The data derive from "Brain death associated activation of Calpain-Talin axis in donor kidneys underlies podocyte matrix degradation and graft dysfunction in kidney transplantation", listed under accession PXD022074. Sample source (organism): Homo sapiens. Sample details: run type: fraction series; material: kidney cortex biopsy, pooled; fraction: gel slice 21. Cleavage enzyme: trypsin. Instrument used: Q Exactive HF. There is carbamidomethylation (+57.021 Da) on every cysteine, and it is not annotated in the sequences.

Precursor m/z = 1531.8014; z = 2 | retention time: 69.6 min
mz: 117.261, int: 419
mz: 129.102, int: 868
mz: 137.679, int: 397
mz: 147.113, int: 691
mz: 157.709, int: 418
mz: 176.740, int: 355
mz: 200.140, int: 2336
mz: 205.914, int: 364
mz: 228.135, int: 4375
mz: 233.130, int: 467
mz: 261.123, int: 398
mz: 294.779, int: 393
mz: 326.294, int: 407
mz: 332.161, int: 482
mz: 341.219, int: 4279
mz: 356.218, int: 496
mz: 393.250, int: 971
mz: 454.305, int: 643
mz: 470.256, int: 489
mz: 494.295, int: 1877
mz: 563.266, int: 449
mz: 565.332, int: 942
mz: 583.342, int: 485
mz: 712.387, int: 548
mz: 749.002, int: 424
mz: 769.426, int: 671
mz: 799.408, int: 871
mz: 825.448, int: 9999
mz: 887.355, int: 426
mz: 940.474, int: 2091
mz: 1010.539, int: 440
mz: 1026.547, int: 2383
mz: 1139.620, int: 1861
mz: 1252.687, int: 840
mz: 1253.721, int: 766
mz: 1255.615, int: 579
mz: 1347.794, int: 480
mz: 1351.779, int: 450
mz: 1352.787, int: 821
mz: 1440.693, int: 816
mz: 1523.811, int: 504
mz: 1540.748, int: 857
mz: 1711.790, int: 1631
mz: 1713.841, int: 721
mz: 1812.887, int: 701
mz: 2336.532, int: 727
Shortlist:
1. NIILEEGKEILVGDVGQTVDDPYATFVK | very strong, 99%
Elemental formula: C138H220N32O46
Precursor error: +0.8 ppm
Intensity explained: 76%
Order taken from the database: N1-I2, G7-E9, L11-V12, G13-D14, G16-Q17, T18-D20, P22-Y23, F26-V27
Ion assignments: y1+ at 147.113, y3+ at 393.250, y4+ at 494.295, y5+ at 565.332, y7+ at 825.448, y8+ at 940.474, y11+ at 1255.615, y13+ at 1440.693, y16+ at 1711.790, b2+ at 228.135, b3+ at 341.219, b4+ at 454.305, b5+ at 583.342, b6+ at 712.387, b9+ at 1026.547, b10+ at 1139.620, b12+ at 1351.779, b14+ at 1523.811, y1-H2O+ at 129.102, a2+ at 200.140, internal-PY-CO at 233.130, internal-PY at 261.123, internal-PYA at 332.161, internal-ILE at 356.218